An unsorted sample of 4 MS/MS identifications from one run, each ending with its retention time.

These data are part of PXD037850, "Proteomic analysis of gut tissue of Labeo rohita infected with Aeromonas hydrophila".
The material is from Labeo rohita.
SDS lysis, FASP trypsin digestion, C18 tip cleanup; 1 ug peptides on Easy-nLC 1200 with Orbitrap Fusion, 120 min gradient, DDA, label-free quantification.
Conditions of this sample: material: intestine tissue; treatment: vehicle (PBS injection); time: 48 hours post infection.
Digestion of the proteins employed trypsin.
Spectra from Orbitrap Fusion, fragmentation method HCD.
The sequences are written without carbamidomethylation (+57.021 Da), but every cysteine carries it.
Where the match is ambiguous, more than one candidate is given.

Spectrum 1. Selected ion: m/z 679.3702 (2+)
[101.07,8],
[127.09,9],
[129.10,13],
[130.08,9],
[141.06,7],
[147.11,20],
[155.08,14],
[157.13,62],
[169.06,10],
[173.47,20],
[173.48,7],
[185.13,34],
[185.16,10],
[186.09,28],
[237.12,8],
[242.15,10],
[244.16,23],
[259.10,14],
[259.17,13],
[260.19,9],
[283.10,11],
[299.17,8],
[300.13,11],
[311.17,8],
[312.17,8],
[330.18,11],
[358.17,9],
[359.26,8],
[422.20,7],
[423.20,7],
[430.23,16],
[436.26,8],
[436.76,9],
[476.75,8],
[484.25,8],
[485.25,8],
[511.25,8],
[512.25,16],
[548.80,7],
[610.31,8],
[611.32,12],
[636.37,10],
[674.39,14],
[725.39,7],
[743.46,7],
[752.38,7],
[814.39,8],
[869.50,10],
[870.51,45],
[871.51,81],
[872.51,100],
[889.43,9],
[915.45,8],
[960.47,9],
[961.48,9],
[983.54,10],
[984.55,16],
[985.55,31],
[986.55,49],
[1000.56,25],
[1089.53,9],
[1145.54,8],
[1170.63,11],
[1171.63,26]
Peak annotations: 147.11 -> y1; 244.16 -> y2; 743.46 -> y7; 872.51 -> y8; 436.76 -> y8^2; 1000.56 -> y9; 259.10 -> b3; 358.17 -> b4; 129.10 -> y1-18; 130.08 -> y1-17; 983.54 -> y9-17; 330.18 -> a4; 101.07 -> imm Q
Potential peptides: {"GSNVQETVVSLPK": 0.99}
Eluted at 52.6 min

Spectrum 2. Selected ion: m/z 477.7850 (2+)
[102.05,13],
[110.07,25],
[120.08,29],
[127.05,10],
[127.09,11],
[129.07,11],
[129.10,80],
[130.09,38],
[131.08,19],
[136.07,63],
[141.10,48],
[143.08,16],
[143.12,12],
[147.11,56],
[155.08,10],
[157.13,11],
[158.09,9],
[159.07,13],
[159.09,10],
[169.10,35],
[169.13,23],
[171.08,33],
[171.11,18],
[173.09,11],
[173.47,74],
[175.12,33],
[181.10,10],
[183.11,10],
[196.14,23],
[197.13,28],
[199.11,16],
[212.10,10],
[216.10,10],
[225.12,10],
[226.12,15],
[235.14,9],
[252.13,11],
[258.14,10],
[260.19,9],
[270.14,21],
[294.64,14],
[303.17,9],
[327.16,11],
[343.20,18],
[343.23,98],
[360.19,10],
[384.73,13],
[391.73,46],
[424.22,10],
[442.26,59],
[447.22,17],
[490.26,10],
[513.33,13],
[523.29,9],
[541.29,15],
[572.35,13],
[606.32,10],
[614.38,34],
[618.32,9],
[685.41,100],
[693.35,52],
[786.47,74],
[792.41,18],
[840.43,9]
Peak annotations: 147.11 -> y1; 343.23 -> y3; 513.33 -> y5; 614.38 -> y6; 786.47 -> y8; 442.26 -> y9^2; 169.10 -> b2; 270.14 -> b3; 129.10 -> y1-18; 130.09 -> y1-17; 384.73 -> y8-18^2; 252.13 -> b3-18; 424.22 -> b5-18; 141.10 -> a2; 343.20 -> internal-ATAV; 541.29 -> internal-PTATAV
Potential peptides: {"APTATAVPVK": 0.99}
Eluted at 31.6 min

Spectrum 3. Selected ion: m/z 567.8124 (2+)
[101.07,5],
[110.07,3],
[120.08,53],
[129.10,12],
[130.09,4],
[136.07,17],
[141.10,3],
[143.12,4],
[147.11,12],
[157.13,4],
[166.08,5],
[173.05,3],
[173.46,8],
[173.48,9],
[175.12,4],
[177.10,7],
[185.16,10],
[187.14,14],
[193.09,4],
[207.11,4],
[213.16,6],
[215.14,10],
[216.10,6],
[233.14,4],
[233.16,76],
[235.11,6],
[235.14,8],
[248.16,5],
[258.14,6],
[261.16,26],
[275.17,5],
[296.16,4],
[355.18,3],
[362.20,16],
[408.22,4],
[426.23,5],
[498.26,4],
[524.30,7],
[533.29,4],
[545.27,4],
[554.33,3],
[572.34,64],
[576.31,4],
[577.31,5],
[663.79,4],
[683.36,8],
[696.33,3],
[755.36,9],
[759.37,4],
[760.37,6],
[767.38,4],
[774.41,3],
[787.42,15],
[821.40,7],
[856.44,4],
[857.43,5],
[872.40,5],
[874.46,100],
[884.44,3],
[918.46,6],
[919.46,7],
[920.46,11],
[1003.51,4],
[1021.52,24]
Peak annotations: 147.11 -> y1; 275.17 -> y2; 362.20 -> y3; 572.34 -> y5; 787.42 -> y7; 874.46 -> y8; 1021.52 -> y9; 261.16 -> b2; 129.10 -> y1-18; 130.09 -> y1-17; 258.14 -> y2-17; 554.33 -> y5-18; 683.36 -> y6-17; 856.44 -> y8-18; 857.43 -> y8-17; 1003.51 -> y9-18; 545.27 -> b5-18; 233.16 -> a2; 207.11 -> internal-FS-28; 216.10 -> internal-SQ; 235.11 -> internal-FS; 426.23 -> internal-SQPL; 101.07 -> imm Q; 120.08 -> imm F
Potential peptides: {"IFSSQPLSQK": 0.99}
Eluted at 41.2 min

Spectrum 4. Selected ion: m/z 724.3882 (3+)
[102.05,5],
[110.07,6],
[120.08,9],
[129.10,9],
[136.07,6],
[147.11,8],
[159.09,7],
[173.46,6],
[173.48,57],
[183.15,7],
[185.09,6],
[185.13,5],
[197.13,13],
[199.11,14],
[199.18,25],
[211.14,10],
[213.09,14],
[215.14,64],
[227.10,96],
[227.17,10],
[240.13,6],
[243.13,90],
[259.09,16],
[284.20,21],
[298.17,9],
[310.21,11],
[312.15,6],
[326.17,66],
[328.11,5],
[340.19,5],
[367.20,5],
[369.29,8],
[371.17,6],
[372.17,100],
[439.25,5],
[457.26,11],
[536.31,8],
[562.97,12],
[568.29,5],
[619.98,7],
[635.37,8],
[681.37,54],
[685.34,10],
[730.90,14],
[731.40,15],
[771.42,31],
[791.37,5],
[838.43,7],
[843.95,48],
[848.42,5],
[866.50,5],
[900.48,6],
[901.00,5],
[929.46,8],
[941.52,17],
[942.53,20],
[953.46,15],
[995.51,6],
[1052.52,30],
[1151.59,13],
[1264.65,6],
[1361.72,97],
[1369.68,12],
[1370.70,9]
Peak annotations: 147.11 -> y1; 367.20 -> y3; 838.43 -> y7; 953.46 -> y8; 1052.52 -> y9; 1151.59 -> y10; 1264.65 -> y11; 1361.72 -> y12; 681.37 -> y12^2; 730.90 -> y13^2; 843.95 -> y15^2; 900.48 -> y16^2; 243.13 -> b2; 372.17 -> b3; 129.10 -> y1-18; 215.14 -> a2; 183.15 -> internal-IP-28; 197.13 -> internal-VP; 199.11 -> internal-PE-28; 211.14 -> internal-IP; 227.10 -> internal-PE; 259.09 -> internal-EE; 310.21 -> internal-VPL; 326.17 -> internal-PEV; 340.19 -> internal-EIP; 439.25 -> internal-IPEV; 536.31 -> internal-PEVPL; 635.37 -> internal-PEVPLV; 102.05 -> imm E; 136.07 -> imm Y; 731.40 -> y13^2+i
Potential peptides: {"IEEIPEVPLVVDDKVEGYK": 0.99}
Eluted at 76.4 min